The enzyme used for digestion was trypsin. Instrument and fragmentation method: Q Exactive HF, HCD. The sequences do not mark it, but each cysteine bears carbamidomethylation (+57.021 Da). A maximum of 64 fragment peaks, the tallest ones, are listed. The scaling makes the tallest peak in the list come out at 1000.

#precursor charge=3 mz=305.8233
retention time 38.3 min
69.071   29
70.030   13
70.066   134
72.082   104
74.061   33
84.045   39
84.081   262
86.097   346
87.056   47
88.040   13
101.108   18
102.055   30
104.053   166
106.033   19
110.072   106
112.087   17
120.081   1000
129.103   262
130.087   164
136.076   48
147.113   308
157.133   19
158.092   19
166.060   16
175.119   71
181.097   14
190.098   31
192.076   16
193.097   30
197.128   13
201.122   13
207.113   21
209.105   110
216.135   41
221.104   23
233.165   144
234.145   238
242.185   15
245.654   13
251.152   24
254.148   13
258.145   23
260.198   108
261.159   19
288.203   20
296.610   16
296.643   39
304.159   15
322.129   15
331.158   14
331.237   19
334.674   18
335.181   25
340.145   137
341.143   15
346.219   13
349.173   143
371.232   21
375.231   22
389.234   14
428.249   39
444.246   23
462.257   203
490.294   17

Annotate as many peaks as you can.
mz,ion
147.113,y(1) +K
74.061,y(1)²⁺
260.198,y(2) +I
331.237,y(3) +A
209.105,b(2) +AH
340.145,b(3) +M
129.103,y(1)-H2O
130.087,y(1)-NH3
242.185,y(2)-H2O
428.249,y(4)-NH3
322.129,b(3)-H2O
84.081,immonium K-NH3
86.097,immonium L/I
87.056,immonium N
101.108,immonium K
104.053,immonium M
110.072,immonium H

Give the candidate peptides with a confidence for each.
{"AHMMNAIK": "95%"}